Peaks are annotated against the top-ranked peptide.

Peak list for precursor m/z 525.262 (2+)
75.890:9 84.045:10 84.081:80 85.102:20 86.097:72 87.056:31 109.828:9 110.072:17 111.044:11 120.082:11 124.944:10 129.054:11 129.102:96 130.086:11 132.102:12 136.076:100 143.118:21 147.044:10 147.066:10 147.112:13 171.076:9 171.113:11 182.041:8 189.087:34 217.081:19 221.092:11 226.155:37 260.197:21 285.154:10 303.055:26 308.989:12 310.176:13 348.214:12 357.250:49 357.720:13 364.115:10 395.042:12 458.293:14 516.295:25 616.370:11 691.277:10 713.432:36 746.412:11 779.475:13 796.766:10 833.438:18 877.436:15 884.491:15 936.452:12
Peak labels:
mz,ion
132.10,y1
260.20,y2
357.25,y3
458.29,y4
833.44,y7
217.08,b2
364.12,b3
189.09,a2
84.05,imm E-18
84.08,imm K-17
86.10,imm L/I
Interpretation: SEM[+15.9949]DITPKL (prob. 99%)
Mods: oxidation on M3
Molecular formula: C44H76N10O17S
Calculated mass: 1048.5111 Da
Backbone bonds with an ion: 6 of 8
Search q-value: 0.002
Species: Homo sapiens

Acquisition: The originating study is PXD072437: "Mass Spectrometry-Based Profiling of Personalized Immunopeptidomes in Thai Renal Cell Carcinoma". Derived from Homo sapiens. Recorded for this sample: material: kidney tumour tissue; clinical group: renal cell carcinoma; extract: HLA class I immunopeptides (W6/32 immunoprecipitation); fraction: 3. No protease was used to prepare these peptides. Acquisition instrument: Q Exactive HF.